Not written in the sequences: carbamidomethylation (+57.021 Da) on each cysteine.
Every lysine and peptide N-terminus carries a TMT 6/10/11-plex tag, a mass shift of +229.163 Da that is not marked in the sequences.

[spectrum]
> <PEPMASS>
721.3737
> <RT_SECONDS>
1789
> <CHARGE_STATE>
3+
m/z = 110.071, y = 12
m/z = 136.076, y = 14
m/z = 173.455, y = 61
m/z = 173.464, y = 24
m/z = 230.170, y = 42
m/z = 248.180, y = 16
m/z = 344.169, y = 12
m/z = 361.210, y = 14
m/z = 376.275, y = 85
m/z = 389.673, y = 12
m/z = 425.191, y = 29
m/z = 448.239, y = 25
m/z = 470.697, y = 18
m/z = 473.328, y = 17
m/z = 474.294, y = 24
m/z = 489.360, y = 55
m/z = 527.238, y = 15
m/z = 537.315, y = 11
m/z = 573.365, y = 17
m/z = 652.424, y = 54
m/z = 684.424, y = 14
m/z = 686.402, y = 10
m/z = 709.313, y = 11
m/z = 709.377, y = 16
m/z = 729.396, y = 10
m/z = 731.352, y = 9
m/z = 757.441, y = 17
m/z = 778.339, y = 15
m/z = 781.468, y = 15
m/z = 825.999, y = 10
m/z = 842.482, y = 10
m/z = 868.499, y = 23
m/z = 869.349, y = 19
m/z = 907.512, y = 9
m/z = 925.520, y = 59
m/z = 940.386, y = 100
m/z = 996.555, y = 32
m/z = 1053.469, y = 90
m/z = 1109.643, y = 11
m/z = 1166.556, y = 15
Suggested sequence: W(diox)TCCALLAGSEYLK - 90%
Modifications: dioxidation on W1
Matched intensity: 63%
Precursor neutral mass: 2161.099 Da
Residues whose order the peaks leave open: T2-C3
Peak identities: 136.076 [imm(Y)] | 230.170 [cleaved tag] | 376.275 [y1] | 448.239 [b1] | 489.360 [y2] | 652.424 [y3] | 709.313 [b3] | 781.468 [y4] | 868.499 [y5] | 869.349 [b4] | 907.512 [y6-H2O] | 925.520 [y6] | 940.386 [b5] | 996.555 [y7] | 1053.469 [b6] | 1109.643 [y8] | 1166.556 [b7]

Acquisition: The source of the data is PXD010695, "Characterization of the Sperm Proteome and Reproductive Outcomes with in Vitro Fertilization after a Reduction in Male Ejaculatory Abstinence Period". The sample was sourced from Homo sapiens. Recorded for this sample: material: sperm from semen; clinical group: normal. The digestion used trypsin. The fragmentation method was HCD, and the measurements were made on Orbitrap Fusion.